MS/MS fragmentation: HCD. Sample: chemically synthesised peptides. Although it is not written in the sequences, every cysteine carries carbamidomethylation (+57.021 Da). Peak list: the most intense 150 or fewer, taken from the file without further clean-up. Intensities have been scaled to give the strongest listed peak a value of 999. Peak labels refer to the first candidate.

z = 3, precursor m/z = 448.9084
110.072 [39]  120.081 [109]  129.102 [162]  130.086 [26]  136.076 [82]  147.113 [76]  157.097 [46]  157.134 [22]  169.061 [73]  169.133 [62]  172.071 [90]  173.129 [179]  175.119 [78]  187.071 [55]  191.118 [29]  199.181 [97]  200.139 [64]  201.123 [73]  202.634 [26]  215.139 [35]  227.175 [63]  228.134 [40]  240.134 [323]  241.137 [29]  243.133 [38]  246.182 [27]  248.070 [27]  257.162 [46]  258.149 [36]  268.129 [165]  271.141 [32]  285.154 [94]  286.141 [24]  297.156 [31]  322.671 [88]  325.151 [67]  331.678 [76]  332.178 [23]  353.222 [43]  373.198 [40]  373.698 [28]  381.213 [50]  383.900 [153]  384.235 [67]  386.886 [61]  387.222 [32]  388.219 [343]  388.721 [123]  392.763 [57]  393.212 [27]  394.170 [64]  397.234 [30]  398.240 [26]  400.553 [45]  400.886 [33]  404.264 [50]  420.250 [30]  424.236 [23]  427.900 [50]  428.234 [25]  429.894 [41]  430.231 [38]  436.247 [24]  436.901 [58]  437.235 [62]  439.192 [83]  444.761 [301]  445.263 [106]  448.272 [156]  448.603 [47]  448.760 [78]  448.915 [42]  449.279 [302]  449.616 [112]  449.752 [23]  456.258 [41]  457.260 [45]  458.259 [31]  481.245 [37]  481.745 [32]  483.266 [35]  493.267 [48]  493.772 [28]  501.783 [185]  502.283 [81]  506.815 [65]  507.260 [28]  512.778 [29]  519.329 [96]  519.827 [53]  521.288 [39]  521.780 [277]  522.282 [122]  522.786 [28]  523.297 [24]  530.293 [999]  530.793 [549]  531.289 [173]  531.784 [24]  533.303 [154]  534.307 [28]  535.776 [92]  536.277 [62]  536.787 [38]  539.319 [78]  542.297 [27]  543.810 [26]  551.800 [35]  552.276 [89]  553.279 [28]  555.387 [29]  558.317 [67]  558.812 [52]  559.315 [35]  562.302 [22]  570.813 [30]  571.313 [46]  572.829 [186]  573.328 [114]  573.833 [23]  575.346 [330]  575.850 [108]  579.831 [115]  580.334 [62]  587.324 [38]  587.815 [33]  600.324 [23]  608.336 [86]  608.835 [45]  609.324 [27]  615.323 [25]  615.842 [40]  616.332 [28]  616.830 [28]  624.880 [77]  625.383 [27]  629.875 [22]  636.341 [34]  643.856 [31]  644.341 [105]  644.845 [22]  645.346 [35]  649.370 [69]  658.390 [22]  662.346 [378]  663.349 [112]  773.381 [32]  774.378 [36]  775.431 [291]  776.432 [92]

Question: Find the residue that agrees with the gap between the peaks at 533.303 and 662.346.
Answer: It works out to 129.043, which fits glutamate (E) (residue mass 129.043).

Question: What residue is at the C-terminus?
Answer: Arginine, symbol R.

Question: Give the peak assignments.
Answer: 129.10 -> int(GV-CO); 157.10 -> int(GV); 169.06 -> b2-H2O+; 172.07 -> int(GN); 175.12 -> y1+; 187.07 -> b2+; 199.18 -> int(IL-CO); 200.14 -> int(NI-CO); 202.63 -> y3++; 215.14 -> int(LE-CO); 227.18 -> int(IL); 228.13 -> int(NI); 243.13 -> int(LE); 268.13 -> b3-H2O+; 271.14 -> int(VGN); 285.15 -> int(GNI); 286.14 -> b3+; 322.67 -> y5-H2O++; 325.15 -> b4-H2O+; 331.68 -> y5++; 332.18 -> y5++ isotope; 386.89 -> y10+++; 387.22 -> y10+++ isotope; 388.22 -> y6++; 388.72 -> y6++ isotope; 398.24 -> int(GNIL); 404.26 -> y3+; 436.25 -> y7-NH3++; 439.19 -> b5-H2O+; 444.76 -> y7++; 445.26 -> y7++ isotope; 493.27 -> y8-NH3++; 493.77 -> y8-NH3++ isotope; 501.78 -> y8++; 502.28 -> y8++ isotope; 521.29 -> y9-H2O++; 521.78 -> y9-NH3++; 522.28 -> y9-NH3++ isotope; 522.79 -> y9-NH3++ 2nd isotope; 530.29 -> y9++; 530.79 -> y9++ isotope; 533.30 -> y4+; 534.31 -> y4+ isotope; 552.28 -> b6-H2O+; 553.28 -> b6-H2O+ isotope; 571.31 -> y10-NH3++; 579.83 -> y10++; 580.33 -> y10++ isotope; 608.34 -> y11++; 608.84 -> y11++ isotope; 644.34 -> y5-H2O+; 645.35 -> y5-H2O+ isotope; 662.35 -> y5+; 663.35 -> y5+ isotope; 775.43 -> y6+; 776.43 -> y6+ isotope

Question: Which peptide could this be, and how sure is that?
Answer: EGVGNILEETKR
Confidence: 99%
Competing matches: none in contention